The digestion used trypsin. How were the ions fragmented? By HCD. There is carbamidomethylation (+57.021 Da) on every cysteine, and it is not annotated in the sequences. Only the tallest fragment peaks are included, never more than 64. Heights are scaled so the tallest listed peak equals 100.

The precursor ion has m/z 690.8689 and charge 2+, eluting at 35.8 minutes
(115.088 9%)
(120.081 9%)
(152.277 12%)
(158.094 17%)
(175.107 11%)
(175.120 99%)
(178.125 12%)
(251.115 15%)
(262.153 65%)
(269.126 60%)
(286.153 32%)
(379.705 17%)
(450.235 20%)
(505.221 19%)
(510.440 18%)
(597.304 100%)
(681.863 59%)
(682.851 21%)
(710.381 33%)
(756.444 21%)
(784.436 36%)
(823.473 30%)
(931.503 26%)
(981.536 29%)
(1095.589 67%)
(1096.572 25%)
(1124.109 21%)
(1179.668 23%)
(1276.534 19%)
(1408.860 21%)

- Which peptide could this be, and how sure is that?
  1. ERNGTLIFTSSR [99%]

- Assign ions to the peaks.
  Imm-F (120.08), y1-NH3+ (158.09), y1+ (175.12), y2+ (262.15), b2-NH3+ (269.13), b2+ (286.15), y4+ (450.24), y5+ (597.30), parent-H2O++ (681.86), y6+ (710.38), a7+ (756.44), b7+ (784.44), y7+ (823.47), b8+ (931.50), y9+ (981.54), y10+ (1095.59)

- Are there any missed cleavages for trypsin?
  1: after R2.

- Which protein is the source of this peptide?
  Proline-rich protein 14 (PRR14, Q9BWN1), residues 504 to 515.

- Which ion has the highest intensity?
  The peak at m/z 597.304 is assigned to y5+, which represents the last 5 residues (FTSSR), charge 1+.

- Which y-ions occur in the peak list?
  y1, y2, y4, y5, y6, y7, y9 and y10.